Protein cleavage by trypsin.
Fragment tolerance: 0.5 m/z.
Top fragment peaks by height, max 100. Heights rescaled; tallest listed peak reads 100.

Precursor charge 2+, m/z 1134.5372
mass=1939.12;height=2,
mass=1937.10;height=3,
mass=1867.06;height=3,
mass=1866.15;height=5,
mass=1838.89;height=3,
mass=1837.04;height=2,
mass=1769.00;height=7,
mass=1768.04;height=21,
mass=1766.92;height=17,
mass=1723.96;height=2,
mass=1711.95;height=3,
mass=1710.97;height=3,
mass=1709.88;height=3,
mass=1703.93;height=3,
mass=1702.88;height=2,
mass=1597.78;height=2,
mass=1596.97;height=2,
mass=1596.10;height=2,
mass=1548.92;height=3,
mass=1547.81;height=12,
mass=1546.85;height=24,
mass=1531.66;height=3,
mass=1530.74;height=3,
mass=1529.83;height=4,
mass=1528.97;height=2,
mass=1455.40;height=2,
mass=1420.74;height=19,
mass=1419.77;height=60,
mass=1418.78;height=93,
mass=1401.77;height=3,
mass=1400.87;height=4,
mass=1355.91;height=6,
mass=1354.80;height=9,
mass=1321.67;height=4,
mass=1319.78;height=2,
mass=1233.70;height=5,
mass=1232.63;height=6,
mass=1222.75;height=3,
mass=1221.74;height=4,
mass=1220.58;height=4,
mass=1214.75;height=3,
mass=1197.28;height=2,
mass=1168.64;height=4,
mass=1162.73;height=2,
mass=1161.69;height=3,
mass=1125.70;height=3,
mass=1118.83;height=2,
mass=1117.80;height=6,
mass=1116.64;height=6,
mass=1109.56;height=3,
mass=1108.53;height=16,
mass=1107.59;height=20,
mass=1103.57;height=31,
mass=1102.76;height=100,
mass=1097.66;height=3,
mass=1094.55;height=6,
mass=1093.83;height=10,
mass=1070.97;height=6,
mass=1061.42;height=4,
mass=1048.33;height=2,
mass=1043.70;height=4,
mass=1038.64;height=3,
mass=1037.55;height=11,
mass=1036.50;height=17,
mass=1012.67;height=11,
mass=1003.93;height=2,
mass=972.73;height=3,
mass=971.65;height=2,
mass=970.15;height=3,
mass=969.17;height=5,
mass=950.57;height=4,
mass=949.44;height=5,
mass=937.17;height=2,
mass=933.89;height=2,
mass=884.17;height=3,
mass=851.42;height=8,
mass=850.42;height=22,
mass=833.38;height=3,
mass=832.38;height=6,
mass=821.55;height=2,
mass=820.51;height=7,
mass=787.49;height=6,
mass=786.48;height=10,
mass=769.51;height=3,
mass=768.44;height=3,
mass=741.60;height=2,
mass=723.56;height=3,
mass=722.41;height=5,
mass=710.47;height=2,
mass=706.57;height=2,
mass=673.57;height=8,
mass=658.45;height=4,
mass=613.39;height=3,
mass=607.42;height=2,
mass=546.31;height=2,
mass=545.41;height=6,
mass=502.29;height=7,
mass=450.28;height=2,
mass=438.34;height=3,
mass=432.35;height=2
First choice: M[+15.9949]PSAVGYQPTLASEM[+15.9949]GALQER
Confidence: 0.99
Also possible: none in contention
Formula: C95H154N26O34S2
Calculated mass: 2267.0562 Da
Precursor error: +1.6 ppm
Share of listed intensity explained: 57%
Bond coverage: 15 of 20
Residues the ladder does not order: M1-P2, A4-V5, G16-A17, Q19-R21
Ion assignments: 432.35 = y3; 502.29 = b5; 545.41 = y4; 546.31 = y4 13C; 673.57 = y6; 722.41 = b7; 820.51 = y7; 821.55 = y7 13C; 832.38 = b8-H2O; 850.42 = b8; 851.42 = b8 13C; 884.17 = y16++; 949.44 = y8; 950.57 = y8 13C; 969.17 = y18++; 1012.67 = y19++; 1036.50 = y9; 1037.55 = y9 13C; 1107.59 = y10; 1108.53 = y10 13C; 1125.70 = prec-H2O++; 1161.69 = b11; 1162.73 = b11 13C; 1214.75 = b12-H2O; 1220.58 = y11; 1232.63 = b12; 1233.70 = b12 13C; 1319.78 = b13; 1321.67 = y12; 1418.78 = y13; 1419.77 = y13 13C; 1529.83 = y14-NH3; 1530.74 = y14-NH3 13C; 1546.85 = y14; 1547.81 = y14 13C; 1709.88 = y15; 1710.97 = y15 13C; 1723.96 = b17; 1766.92 = y16; 1768.04 = y16 13C; 1837.04 = b18; 1937.10 = y18